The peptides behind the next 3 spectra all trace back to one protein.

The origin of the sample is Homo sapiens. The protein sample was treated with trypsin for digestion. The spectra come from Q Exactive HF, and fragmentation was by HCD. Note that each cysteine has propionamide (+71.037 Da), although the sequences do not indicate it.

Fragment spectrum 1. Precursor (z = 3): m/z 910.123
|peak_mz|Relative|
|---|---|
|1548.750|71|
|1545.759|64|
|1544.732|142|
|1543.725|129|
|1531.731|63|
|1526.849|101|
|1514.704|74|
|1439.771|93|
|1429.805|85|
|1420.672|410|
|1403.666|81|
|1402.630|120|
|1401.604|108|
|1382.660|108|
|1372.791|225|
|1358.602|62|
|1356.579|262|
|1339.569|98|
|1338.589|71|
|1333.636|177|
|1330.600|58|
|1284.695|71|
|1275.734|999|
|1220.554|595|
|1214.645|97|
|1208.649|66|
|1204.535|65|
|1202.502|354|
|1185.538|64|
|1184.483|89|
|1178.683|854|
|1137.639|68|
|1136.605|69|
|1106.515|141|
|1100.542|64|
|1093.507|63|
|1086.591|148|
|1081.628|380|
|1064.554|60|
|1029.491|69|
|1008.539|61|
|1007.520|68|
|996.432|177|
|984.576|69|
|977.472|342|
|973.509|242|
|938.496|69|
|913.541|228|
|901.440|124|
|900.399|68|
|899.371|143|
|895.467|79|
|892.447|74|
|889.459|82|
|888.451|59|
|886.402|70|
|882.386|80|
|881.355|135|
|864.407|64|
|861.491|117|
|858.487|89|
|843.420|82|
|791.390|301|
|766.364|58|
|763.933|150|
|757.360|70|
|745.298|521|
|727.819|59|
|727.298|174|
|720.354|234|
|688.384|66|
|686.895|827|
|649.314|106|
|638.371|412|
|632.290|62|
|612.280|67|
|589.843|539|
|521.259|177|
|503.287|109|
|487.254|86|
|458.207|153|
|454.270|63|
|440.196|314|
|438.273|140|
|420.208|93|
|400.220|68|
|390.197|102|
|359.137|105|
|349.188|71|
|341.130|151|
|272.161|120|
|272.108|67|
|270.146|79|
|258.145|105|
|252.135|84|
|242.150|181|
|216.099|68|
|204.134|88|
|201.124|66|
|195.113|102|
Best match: CPSVPTTENSDPGPPPPAPTLVINEK
Probability: 99%
Lower-ranked matches: none
Identified fragments: y3 (390.197) | y4 (503.287) | y8 (913.541) | y9 (984.576) | y10 (1081.628) | y11 (1178.683) | y11(2+) (589.843) | y12 (1275.734) | y12(2+) (638.371) | y13 (1372.791) | y13(2+) (686.895) | y14 (1429.805) | y15 (1526.849) | y15(2+) (763.933) | b2 (272.108) | b3 (359.137) | b4 (458.207) | b7 (757.360) | b8 (886.402) | b11 (1202.502) | b13 (1356.579) | y2-18 (258.145) | b3-18 (341.130) | b4-18 (440.196) | b11-18 (1184.483) | b13-17 (1339.569) | internal PP (195.113) | internal PGP (252.135) | internal APT (270.146) | internal PGPP (349.188)

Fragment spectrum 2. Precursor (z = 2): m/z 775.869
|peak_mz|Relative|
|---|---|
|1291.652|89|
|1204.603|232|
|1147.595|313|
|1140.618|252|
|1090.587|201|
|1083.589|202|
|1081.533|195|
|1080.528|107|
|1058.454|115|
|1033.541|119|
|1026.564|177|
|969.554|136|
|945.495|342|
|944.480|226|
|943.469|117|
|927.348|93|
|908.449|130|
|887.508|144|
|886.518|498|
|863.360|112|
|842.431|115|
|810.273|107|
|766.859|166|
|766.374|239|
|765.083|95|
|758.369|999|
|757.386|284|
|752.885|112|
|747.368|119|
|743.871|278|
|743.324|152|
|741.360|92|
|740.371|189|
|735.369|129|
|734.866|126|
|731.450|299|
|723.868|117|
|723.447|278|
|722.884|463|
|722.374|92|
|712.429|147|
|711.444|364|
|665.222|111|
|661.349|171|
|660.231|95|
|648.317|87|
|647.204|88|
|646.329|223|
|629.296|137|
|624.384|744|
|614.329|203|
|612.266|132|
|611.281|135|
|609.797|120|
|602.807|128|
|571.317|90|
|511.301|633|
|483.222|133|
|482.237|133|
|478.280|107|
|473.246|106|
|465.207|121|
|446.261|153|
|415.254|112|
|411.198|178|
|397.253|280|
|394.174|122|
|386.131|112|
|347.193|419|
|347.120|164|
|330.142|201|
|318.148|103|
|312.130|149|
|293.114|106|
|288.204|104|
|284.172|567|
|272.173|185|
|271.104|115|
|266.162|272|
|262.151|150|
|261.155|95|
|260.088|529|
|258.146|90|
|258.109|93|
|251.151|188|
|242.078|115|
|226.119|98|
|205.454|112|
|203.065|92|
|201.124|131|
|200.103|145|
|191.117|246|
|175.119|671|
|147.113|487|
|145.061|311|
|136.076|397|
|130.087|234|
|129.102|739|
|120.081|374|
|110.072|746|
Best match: SGDSGGGM[+15.9949]YVINLHK
Probability: 99%
Lower-ranked matches: none
Identified fragments: y1 (147.113) | y2 (284.172) | y3 (397.253) | y4 (511.301) | y5 (624.384) | y6 (723.447) | y7 (886.518) | y8 (1033.541) | y9 (1090.587) | y10 (1147.595) | y11 (1204.603) | y11(2+) (602.807) | y12 (1291.652) | y12(2+) (646.329) | b2 (145.061) | b3 (260.088) | b4 (347.120) | b8 (665.222) | b10 (927.348) | y1-18 (129.102) | y1-17 (130.087) | y2-18 (266.162) | y8-64 (969.554) | y10-64 (1083.589) | y11-64 (1140.618) | y12-64(2+) (614.329) | b3-18 (242.078) | b5-18 (386.131) | b8-18 (647.204) | b9-18 (810.273) | b10-64 (863.360) | precursor-64(2+) (743.871) | precursor-18(2+) (766.859) | internal INLH (478.280) | imm. H (110.072) | imm. Y (136.076)

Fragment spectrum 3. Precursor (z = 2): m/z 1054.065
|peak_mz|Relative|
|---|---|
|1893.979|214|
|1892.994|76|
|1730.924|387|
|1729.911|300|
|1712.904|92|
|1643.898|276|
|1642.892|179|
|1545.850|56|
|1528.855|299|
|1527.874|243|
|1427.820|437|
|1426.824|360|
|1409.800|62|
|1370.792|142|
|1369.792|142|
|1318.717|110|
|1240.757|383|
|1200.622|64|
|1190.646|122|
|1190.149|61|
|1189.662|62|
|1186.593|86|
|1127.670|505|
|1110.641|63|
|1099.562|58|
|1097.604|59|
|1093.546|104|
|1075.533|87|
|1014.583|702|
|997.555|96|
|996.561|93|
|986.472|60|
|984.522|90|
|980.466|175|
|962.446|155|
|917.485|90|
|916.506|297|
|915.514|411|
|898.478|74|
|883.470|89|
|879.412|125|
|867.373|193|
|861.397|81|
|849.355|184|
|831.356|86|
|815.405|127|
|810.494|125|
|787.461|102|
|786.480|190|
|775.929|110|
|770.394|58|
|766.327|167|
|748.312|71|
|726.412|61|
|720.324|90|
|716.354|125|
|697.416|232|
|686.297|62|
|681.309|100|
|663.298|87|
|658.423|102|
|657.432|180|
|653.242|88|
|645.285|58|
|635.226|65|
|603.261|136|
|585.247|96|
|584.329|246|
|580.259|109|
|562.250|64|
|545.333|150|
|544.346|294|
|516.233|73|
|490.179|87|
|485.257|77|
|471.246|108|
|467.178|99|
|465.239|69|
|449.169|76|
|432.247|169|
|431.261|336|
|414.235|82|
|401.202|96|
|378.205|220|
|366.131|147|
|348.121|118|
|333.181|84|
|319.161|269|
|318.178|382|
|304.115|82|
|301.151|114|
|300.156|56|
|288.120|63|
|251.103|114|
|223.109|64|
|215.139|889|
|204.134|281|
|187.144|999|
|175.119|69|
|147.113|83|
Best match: TLYSDTGELIVEELLLNGK
Probability: 99%
Lower-ranked matches: none
Identified fragments: y1 (147.113) | y2 (204.134) | y3 (318.178) | y4 (431.261) | y5 (544.346) | y6 (657.432) | y7 (786.480) | y8 (915.514) | y9 (1014.583) | y10 (1127.670) | y11 (1240.757) | y12 (1369.792) | y13 (1426.824) | y14 (1527.874) | y15 (1642.892) | y16 (1729.911) | y17 (1892.994) | b2 (215.139) | b3 (378.205) | b4 (465.239) | b5 (580.259) | b6 (681.309) | b8 (867.373) | b9 (980.466) | b10 (1093.546) | y3-17 (301.151) | y4-17 (414.235) | y8-17 (898.478) | y9-18 (996.561) | y9-17 (997.555) | y10-17 (1110.641) | y13-17 (1409.800) | y16-17 (1712.904) | b5-18 (562.250) | b6-18 (663.298) | b7-18 (720.324) | b8-18 (849.355) | b9-18 (962.446) | b10-18 (1075.533) | a2 (187.144) | internal YS-28 (223.109) | internal YS (251.103) | internal TGE (288.120) | internal GEL (300.156) | internal SDT (304.115) | internal YSD-18 (348.121) | internal YSD (366.131) | internal TGEL (401.202) | internal YSDT (467.178) | internal IVEE (471.246) | internal EELL (485.257) | y12 isotope (1370.792) | y13 isotope (1427.820) | y15 isotope (1643.898) | y16 isotope (1730.924)

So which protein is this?
DNA-directed RNA polymerase III subunit RPC3 (POLR3C, Q9BUI4).

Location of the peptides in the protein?
TLYSDTGELIVEELLLNGK (97-115), CPSVPTTENSDPGPPPPAPTLVINEK (160-185), SGDSGGGMYVINLHK (326-340).

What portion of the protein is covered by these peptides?
Together they cover 60 out of 534 residues (11%).